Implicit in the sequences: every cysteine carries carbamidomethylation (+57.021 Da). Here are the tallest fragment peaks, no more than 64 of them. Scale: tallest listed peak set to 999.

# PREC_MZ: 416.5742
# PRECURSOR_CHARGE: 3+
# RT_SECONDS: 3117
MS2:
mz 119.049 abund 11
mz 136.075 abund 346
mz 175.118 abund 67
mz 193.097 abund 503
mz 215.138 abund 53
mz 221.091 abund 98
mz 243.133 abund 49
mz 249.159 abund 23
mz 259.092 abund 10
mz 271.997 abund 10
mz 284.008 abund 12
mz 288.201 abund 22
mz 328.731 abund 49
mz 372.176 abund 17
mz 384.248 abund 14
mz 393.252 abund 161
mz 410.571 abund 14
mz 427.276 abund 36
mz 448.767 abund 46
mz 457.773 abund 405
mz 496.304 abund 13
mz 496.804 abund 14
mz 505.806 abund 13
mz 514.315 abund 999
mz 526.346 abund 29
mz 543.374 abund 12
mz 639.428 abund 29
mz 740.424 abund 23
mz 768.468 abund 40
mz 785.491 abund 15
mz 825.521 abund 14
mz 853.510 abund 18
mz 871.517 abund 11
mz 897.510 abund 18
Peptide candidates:
1) GYLEELVRLR [0.99]
Mods: none
Monoisotopic mass: 1246.7034 Da
Mass error: -2.1 ppm
Matched intensity: 95%
Protein: RUN domain-containing protein 3A (RUNDC3A, Q59EK9)
Location: 266-275
Species: Homo sapiens
Residues the ladder does not order: G1-Y2, V7-R8
Fragment assignments: 175.118 y(1) | 288.201 y(2) | 543.374 y(4) | 328.731 y(5)^2 | 785.491 y(6) | 393.252 y(6)^2 | 457.773 y(7)^2 | 514.315 y(8)^2 | 221.091 b(2) | 427.276 y(3)-NH3 | 526.346 y(4)-NH3 | 639.428 y(5)-NH3 | 768.468 y(6)-NH3 | 384.248 y(6)-H2O^2 | 897.510 y(7)-NH3 | 448.767 y(7)-H2O^2 | 505.806 y(8)-NH3^2 | 193.097 a(2) | 410.571 parent-H2O^3 | 215.138 internal-LE-CO | 243.133 internal-LE | 259.092 internal-EE | 372.176 internal-LEE | 136.075 immonium Y

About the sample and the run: This sample is of Homo sapiens origin. Proteins were proteolysed with trypsin. These are HCD spectra.